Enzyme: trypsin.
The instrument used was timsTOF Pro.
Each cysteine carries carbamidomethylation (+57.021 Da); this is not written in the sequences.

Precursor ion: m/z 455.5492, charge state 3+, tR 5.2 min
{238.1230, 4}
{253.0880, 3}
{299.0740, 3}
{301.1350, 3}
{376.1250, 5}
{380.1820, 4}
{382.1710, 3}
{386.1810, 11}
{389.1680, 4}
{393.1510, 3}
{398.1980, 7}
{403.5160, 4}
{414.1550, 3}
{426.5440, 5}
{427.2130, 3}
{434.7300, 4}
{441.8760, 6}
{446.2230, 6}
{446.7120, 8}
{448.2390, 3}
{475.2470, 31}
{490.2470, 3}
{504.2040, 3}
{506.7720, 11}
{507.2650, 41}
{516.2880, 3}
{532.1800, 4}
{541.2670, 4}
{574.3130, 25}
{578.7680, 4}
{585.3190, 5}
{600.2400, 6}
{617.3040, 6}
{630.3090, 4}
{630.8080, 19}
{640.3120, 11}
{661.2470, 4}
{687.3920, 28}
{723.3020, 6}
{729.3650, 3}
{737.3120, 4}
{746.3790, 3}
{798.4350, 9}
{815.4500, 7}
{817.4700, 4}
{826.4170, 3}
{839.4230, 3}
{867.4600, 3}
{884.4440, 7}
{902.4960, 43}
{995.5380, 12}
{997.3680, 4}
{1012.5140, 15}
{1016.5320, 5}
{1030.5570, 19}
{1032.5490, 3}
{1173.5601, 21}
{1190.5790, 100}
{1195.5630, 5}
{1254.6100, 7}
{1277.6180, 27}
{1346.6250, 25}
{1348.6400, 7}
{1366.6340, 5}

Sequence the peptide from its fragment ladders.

Neutral mass 1363.626 Da (precursor m/z 455.5492, 3+).

In the y series, reading runs from the C-terminus and begins at water plus a proton (19.018):
y 475.2470: +456.2292 = unidentified residues
y 574.3130: +99.0660 = V
y 687.3920: +113.0790 = L/I
y 815.4500: +128.0580 = Q
y 902.4960: +87.0460 = S
y 1030.5570: +128.0610 = Q
y 1190.5790: +160.0220 = C(+57.02)
y 1277.6180: +87.0390 = S
Remaining mass between the last y ion and MH+: 87.02 = S

Putting the steps together: SSCQSQLV[456.2292]. This is not a full sequence. L stands for leucine or isoleucine, which have the same mass.

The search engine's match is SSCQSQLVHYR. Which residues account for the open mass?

456.2292 Da is HYR, whose residues add up to 456.223.
Whole peptide: calculated 1363.630 Da, measured 1363.626.

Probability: 99%
Peak identities: y3(2+) (238.1230); y10(3+) (426.5440); y3 (475.2470); y8-H2O(2+) (506.7720); y8-NH3(2+) (507.2650); b5-H2O (532.1800); y4 (574.3130); y10-H2O(2+) (630.3090); y10-NH3(2+) (630.8080); y5 (687.3920); y6-NH3 (798.4350); y6 (815.4500); y7 (902.4960); y8-H2O (1012.5140); y8 (1030.5570); y9-NH3 (1173.5601); y9 (1190.5790); y10 (1277.6180)